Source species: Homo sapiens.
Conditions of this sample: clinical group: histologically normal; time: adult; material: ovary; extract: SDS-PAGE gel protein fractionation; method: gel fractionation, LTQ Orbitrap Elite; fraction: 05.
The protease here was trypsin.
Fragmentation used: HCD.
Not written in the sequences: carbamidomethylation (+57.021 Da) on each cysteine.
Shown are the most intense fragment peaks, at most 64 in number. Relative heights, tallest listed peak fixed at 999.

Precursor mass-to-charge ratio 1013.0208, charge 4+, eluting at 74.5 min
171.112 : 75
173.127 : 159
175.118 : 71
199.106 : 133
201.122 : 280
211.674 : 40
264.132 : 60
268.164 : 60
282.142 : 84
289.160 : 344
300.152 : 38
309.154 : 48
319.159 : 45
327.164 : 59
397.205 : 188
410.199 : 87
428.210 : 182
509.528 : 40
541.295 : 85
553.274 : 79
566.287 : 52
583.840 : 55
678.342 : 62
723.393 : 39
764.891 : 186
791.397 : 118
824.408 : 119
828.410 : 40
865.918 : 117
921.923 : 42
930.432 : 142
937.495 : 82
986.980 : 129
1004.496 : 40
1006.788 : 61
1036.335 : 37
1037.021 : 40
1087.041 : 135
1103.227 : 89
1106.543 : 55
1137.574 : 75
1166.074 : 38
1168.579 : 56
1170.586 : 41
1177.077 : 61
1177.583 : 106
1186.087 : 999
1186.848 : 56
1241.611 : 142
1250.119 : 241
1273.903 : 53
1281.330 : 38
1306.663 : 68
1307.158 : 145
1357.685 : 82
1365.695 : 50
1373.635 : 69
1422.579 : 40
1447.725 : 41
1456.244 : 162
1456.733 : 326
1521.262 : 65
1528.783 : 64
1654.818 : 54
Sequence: TVIPTQTPGLEPTTLQPTTVLESDGERPPKLEFADNR at M+1
Match probability: 45%
Could also be: TVIPTQTPGLEPTTLQ(deam)PTTVLESDGERPPKLEFADNR (confidence 35%); another sequence or form (confidence 20%)
Protein's organism: Homo sapiens
Fragment assignments, taking the likeliest candidate:
- 171.11: internal GL
- 173.13: a2
- 175.12: y1
- 199.11: internal PT
- 201.12: b2
- 268.16: internal PGL
- 282.14: internal GLE-H2O
- 289.16: y2
- 300.15: internal GLE
- 309.15: internal PTQ-H2O
- 327.16: internal PTQ
- 397.21: internal PGLE
- 428.21: internal PTQT
- 541.30: internal PTTLQ
- 723.39: b7-H2O
- 764.89: y13++
- 865.92: y15++
- 921.92: y16-NH3++
- 930.43: y16++
- 986.98: y17++
- 1087.04: y19++
- 1103.23: y30+++
- 1137.57: y20++
- 1177.08: y21-H2O++
- 1177.58: y21-NH3++
- 1186.09: y21++
- 1241.61: y22-NH3++
- 1250.12: y22++
- 1306.66: y23++
- 1307.16: y23++ isotope
- 1447.73: y26-NH3++
- 1456.24: y26++
- 1528.78: y13